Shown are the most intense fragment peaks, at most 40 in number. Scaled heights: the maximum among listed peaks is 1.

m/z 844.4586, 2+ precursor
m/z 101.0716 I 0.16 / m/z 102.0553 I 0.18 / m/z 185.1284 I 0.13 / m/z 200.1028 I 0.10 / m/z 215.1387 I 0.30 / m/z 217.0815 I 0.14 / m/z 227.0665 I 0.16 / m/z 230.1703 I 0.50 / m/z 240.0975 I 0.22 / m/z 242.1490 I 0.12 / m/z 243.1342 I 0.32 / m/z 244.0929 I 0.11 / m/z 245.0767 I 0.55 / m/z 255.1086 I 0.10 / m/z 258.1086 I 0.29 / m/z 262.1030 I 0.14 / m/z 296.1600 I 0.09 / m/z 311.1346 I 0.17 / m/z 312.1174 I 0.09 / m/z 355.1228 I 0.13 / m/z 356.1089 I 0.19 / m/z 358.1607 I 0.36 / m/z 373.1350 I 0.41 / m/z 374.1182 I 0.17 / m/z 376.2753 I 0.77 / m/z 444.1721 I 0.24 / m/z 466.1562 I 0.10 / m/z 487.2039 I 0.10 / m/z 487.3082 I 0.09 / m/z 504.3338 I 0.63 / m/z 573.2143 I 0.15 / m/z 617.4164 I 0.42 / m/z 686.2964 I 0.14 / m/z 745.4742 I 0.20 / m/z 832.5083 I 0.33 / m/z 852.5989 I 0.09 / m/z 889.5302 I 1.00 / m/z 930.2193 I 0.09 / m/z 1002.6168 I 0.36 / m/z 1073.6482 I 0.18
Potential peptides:
#1 IEDEQALGSQLQK[TMT6plex] (0.99)
PTMs: a TMT 6/10/11-plex tag on K13 | Elemental formula: C69[13C]4H123N18[15N]O26 | Calculated mass: 1686.8991 Da | Mass error: +2.1 ppm | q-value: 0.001
Annotation: [(101.07, "Imm-Q"), (102.06, "Imm-E"), (185.13, "AL internal"), (200.10, "QA internal"), (215.14, "a2"), (217.08, "ED-CO internal"), (227.07, "ED-H2O internal"), (230.17, "intact tag"), (240.10, "EQ-H2O internal"), (242.15, "QL internal"), (243.13, "b2"), (245.08, "ED internal"), (258.11, "EQ internal"), (355.12, "DEQ-H2O internal"), (356.11, "EDE-H2O internal"), (358.16, "b3"), (373.14, "DEQ internal"), (374.12, "EDE internal"), (376.28, "y1"), (444.17, "DEQA internal"), (487.20, "b4"), (487.31, "y2-NH3"), (504.33, "y2"), (617.42, "y3"), (686.30, "b6"), (745.47, "y4"), (832.51, "y5"), (889.53, "y6"), (1002.62, "y7"), (1073.65, "y8")]

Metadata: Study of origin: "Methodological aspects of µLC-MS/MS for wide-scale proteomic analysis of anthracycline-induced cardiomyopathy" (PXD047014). The biological source of the sample is Oryctolagus cuniculus. LV myocardium lysed in SDC/urea, TCEP/MMTS, acetone precipitation, Lys-C/trypsin digestion, TMT 10-plex labelling and pooling, high-pH reversed-phase fractionation, microflow (HALO C18, 1 mm) or nanoflow LC on Q Exactive Plus, positive mode MS2. Conditions of this sample: strain: New Zealand White; material: left ventricular myocardium; tmt channels: daunorubicin-treated and saline control, 3 animals each. Proteins were subjected to digestion with trypsin. Fragmentation was carried out by HCD.